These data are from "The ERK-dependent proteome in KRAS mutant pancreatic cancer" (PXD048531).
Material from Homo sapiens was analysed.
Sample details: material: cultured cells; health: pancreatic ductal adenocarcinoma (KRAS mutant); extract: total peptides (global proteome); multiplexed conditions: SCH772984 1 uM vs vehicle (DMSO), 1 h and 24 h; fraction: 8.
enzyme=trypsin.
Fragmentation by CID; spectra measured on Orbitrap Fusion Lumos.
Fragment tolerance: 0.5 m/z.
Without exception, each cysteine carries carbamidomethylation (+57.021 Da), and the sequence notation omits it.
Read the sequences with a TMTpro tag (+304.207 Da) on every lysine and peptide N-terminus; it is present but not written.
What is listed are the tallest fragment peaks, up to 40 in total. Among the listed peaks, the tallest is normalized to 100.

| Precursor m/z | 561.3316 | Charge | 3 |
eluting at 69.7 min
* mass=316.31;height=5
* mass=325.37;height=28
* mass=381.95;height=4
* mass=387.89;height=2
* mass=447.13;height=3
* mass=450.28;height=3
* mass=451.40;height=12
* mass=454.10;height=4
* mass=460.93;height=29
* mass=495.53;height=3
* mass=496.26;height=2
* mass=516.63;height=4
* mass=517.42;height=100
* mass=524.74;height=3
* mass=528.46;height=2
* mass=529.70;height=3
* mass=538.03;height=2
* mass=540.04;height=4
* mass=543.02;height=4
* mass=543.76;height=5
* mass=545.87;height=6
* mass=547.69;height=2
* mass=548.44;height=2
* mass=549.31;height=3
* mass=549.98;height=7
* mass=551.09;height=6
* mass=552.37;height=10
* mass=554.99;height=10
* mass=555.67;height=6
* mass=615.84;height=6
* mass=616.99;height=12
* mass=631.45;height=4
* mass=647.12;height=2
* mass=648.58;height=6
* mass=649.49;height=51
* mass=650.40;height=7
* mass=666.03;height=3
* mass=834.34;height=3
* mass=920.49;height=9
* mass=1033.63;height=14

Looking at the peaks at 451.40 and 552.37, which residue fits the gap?
Observed 100.97, residue mass 101.05, matched to threonine (T).

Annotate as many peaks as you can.
325.37 y_3++, 381.95 y_4++, 451.40 y_1, 460.93 b_5++, 517.42 b_6++, 552.37 y_2, 631.45 y_3-H2O, 649.49 y_3, 650.40 y_3 13C, 920.49 b_5, 1033.63 b_6

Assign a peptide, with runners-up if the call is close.
NCLEVLPTK (very strong)

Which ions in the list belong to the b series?
b5 and b6.

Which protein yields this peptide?
E3 ubiquitin-protein ligase UBR5 (UBR5, O95071), residues 2093 to 2101.

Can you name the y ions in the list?
y1, y2, y3 and y4.